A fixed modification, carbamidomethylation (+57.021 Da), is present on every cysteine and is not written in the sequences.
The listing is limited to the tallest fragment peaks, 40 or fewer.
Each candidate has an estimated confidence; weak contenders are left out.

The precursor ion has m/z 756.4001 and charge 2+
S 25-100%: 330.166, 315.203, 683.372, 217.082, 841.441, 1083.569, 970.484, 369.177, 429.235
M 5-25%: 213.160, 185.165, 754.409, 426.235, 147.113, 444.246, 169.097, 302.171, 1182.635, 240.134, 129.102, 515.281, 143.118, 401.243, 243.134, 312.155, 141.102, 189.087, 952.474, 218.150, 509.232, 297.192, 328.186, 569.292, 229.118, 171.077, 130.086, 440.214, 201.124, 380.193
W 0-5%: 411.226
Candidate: TDIVLESAPAAEPAK
Chance of being right: 99%
Modifications: none; Error: -1.5 ppm; Share of listed intensity explained: 96%; Backbone bonds with an ion: 12 of 14; Neutral mass: 1510.786 Da
Interpreted peaks: [(330.166, "b3"), (315.203, "y3"), (683.372, "y7"), (217.082, "b2"), (841.441, "y9"), (1083.569, "y11"), (970.484, "y10"), (369.177, "internal PAAE"), (429.235, "b4"), (213.160, "internal IV"), (185.165, "internal IV-CO"), (754.409, "y8"), (426.235, "y4-H2O"), (147.113, "y1"), (444.246, "y4"), (169.097, "internal AP"), (302.171, "a3"), (1182.635, "y12"), (240.134, "internal APA"), (129.102, "y1-H2O"), (515.281, "y5"), (401.243, "a4"), (243.134, "internal LE"), (312.155, "b3-H2O"), (141.102, "internal AP-CO"), (189.087, "a2"), (952.474, "y10-H2O"), (218.150, "y2"), (297.192, "y3-H2O"), (328.186, "internal DIV"), (569.292, "y6-NH3"), (229.118, "internal DI"), (130.086, "y1-NH3"), (201.124, "y2-NH3"), (411.226, "b4-H2O")]

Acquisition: The sample under study is from Methylomonas sp. Conditions of this sample: strain: DH-1; material: cells; medium: nitrate mineral salts medium with 20% methane. Cleaved with trypsin. These are HCD spectra acquired on Q Exactive Plus.